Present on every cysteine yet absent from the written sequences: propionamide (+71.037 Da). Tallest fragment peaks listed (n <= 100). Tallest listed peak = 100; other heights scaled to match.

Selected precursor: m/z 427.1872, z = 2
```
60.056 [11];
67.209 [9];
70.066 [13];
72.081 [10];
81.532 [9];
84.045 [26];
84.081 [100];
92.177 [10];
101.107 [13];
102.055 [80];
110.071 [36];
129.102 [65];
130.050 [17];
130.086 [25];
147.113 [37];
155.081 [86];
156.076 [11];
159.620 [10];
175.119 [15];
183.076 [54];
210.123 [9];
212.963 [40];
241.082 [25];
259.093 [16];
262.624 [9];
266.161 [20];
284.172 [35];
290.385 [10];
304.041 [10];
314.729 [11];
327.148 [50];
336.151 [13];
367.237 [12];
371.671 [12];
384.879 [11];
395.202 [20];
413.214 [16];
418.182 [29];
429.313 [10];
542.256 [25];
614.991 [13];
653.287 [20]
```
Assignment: [Gln->pyro-Glu]-QAEEEHK (confident)
Modified residues: cyclisation to pyroglutamate on the N-terminus
Calculated mass: 852.3614 Da
Precursor error: -1.8 ppm
Matched intensity: 77%
Species: Bos taurus
Precursor neutral mass: 852.360 Da
Annotated peaks: a1 84.045, imm. K-NH3 84.081, imm. K 101.107, imm. E 102.055, imm. H 110.071, y1-H2O 129.102, y1-NH3 130.086, y1 147.113, a2 155.081, b2 183.076, internal-EE-H2O 241.082, internal-EE 259.093, y4-H2O^2 262.624, y2-H2O 266.161, y2 284.172, y5-H2O^2 327.148, y5^2 336.151, y6^2 371.671, y3-H2O 395.202, y3 413.214, prec-H2O^2 418.182, y4 542.256, y5-H2O 653.287

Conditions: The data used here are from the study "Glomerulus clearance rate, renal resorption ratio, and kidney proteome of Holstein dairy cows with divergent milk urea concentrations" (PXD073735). organism=Bos taurus. Conditions of this sample: strain: German Holstein; material: kidney cortex and medulla; medium: total mixed ration, 15% crude protein. Proteins were subjected to digestion with trypsin. Measured on Q Exactive HF.